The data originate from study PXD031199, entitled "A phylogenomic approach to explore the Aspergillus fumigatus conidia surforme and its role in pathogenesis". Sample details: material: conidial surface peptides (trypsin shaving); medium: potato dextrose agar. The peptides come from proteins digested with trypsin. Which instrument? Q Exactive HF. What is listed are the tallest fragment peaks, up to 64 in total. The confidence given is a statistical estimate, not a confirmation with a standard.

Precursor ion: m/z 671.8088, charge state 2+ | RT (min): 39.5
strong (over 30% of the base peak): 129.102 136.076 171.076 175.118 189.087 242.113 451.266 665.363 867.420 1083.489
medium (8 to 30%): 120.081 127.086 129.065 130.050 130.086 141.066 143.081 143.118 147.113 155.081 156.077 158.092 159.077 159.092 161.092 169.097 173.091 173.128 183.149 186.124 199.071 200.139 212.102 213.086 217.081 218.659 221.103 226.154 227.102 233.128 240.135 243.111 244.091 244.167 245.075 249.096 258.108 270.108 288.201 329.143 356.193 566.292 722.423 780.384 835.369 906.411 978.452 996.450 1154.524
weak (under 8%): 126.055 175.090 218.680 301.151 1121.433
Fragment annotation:
| m/z | ion |
|---|---|
| 175.118 | y1 |
| 288.201 | y2 |
| 451.266 | y3 |
| 566.292 | y4 |
| 665.363 | y5 |
| 780.384 | y6 |
| 867.420 | y7 |
| 996.450 | y8 |
| 1083.489 | y9 |
| 1154.524 | y10 |
| 189.087 | b2 |
| 158.092 | y1-NH3 |
| 978.452 | y8-H2O |
| 171.076 | b2-H2O |
| 242.113 | b3-H2O |
| 329.143 | b4-H2O |
| 161.092 | a2 |
| 141.066 | internal-AS-H2O |
| 155.081 | internal-TA-H2O |
| 159.077 | internal-AS |
| 173.091 | internal-TA |
| 199.071 | internal-SE-H2O |
| 217.081 | internal-SE |
| 136.076 | immonium Y |
What it could be:
1. STASESDVDYLR, 0.99
Elemental formula: C55H87N15O24
Monoisotopic mass: 1341.6048 Da
Share of listed intensity explained: 57%
Cleavages seen: 10 of 11
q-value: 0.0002
Precursor neutral mass: 1341.603 Da
Stretches of unproven order: S1-T2